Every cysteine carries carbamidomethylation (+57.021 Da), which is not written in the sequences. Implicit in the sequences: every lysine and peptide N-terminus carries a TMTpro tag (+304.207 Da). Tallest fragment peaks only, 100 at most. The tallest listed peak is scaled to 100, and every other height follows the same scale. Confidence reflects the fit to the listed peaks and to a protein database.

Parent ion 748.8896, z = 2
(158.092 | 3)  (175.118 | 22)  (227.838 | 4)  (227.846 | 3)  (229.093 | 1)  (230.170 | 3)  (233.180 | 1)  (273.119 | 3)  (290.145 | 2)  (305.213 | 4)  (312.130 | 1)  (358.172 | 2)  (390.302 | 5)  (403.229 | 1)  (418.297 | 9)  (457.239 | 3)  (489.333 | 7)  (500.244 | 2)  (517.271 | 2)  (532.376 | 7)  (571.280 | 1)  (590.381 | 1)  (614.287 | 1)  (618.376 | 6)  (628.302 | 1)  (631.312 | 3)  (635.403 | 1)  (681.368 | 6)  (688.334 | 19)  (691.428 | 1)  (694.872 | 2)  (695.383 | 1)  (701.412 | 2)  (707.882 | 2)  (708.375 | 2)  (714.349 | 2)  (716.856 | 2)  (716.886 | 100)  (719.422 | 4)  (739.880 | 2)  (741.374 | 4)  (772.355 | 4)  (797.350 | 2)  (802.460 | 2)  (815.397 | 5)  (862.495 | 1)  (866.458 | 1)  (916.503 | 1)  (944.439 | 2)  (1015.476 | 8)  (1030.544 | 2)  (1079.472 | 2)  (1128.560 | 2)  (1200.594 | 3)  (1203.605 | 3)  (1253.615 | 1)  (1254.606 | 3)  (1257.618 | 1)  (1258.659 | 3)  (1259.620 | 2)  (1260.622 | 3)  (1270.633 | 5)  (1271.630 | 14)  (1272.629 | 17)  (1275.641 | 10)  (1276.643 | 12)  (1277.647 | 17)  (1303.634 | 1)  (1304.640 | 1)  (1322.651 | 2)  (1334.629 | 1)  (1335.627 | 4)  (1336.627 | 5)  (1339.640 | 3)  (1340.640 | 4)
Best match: LAETM[+15.9949]NNIDR
Confidence: 99%
Formula: C55[13C]7H106N16[15N]2O22S; Share of listed intensity explained: 53%; From protein: Formin-binding protein 1-like (FNBP1L, Q5T0N5); Residues: 451-460; Measured neutral mass: 1495.765 Da; Residues the ladder does not order: none
Annotated peaks:
* 175.118 = y1
* 290.145 = y2
* 403.229 = y3
* 517.271 = y4
* 631.312 = y5
* 1079.472 = y9
* 418.297 = b1
* 489.333 = b2
* 618.376 = b3
* 719.422 = b4
* 866.458 = b5
* 1322.651 = b9
* 158.092 = y1-NH3
* 273.119 = y2-NH3
* 500.244 = y4-NH3
* 614.287 = y5-NH3
* 714.349 = y6-CH4SO
* 815.397 = y7-CH4SO
* 944.439 = y8-CH4SO
* 1015.476 = y9-CH4SO
* 701.412 = b4-H2O
* 802.460 = b5-CH4SO
* 916.503 = b6-CH4SO
* 1030.544 = b7-CH4SO
* 1258.659 = b9-CH4SO
* 1304.640 = b9-H2O
* 390.302 = a1
* 590.381 = a3
* 691.428 = a4
* 716.886 = prec-CH4SO++
* 739.880 = prec-H2O++
* 305.213 = whole tag

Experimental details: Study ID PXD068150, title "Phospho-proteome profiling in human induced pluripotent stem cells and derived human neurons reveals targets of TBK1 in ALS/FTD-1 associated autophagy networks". The sample comes from Homo sapiens. Experimental condition: method: TMTpro 18-plex, Orbitrap HCD MS2. Enzyme used for proteolysis: trypsin. Frag. method: HCD.